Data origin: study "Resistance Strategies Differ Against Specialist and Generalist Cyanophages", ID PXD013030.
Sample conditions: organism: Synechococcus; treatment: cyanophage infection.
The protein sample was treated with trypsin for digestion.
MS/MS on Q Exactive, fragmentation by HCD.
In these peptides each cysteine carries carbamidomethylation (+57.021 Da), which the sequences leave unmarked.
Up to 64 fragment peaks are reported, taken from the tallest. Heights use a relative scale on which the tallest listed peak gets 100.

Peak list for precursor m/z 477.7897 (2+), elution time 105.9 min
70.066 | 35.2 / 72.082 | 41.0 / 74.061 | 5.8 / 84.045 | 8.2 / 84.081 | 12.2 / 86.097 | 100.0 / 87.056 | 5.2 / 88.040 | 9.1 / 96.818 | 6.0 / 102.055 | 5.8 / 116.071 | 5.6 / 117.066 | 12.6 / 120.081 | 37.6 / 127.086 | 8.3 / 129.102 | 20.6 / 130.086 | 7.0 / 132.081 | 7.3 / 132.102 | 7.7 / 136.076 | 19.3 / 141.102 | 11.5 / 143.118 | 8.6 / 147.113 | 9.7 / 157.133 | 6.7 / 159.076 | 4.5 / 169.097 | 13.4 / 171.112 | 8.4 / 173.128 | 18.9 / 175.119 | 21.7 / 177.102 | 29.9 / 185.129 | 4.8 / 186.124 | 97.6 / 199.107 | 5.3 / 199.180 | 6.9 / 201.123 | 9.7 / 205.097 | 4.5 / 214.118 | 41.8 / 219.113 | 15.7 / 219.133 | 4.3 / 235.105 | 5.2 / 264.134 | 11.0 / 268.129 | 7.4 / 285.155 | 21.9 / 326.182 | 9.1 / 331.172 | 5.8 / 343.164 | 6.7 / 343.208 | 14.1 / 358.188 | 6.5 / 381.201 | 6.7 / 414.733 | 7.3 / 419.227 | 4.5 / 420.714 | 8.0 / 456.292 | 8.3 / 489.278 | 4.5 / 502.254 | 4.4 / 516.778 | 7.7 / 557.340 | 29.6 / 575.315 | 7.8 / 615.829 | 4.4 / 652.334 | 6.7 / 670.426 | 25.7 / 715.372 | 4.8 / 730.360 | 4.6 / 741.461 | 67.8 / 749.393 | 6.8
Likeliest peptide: NVALTIPAR
Assignment confidence: very high, 99%
Precursor mass error: -1.0 ppm
Cleavages seen: 6 of 8
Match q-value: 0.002
Order not shown by the fragments: N1-V2, P7-A8
Annotation: 70.066 imm P | 72.082 imm V | 74.061 imm T | 86.097 imm L/I | 87.056 a1 | 141.102 internal-PA-CO | 143.118 internal-VA-CO | 157.133 internal-AL-CO | 169.097 internal-PA | 171.112 internal-VA | 175.119 y1 | 185.129 internal-AL | 186.124 a2 | 214.118 b2 | 268.129 b3-NH3 | 285.155 b3 | 326.182 y3-NH3 | 343.208 y3 | 456.292 y4 | 557.340 y5 | 670.426 y6 | 741.461 y7